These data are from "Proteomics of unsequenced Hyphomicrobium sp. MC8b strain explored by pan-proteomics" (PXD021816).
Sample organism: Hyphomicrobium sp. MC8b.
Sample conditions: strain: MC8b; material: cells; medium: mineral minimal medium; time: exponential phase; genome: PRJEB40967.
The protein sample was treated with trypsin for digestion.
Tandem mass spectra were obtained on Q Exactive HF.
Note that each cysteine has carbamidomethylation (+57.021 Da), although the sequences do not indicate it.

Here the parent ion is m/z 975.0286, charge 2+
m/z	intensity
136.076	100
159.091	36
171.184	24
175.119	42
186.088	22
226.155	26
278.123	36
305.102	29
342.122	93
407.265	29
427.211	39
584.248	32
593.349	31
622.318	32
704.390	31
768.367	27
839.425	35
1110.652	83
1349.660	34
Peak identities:
- 159.091: imm(W)
- 278.123: b3-64
- 342.122: b3
- 407.265: y3
- 584.248: b5
- 593.349: y4
- 622.318: b12^2
- 704.390: int(PVAHIW)
- 768.367: b7
- 1110.652: y9
Best hit: M(ox)GHIELAAPVAHIWFLK [probable, 90%]
Modifications: oxidation on M1 | Molecular formula: C93H141N23O21S | Precursor error: +1.7 ppm | Share of listed intensity explained: 55% | Observed mass: 1948.043 Da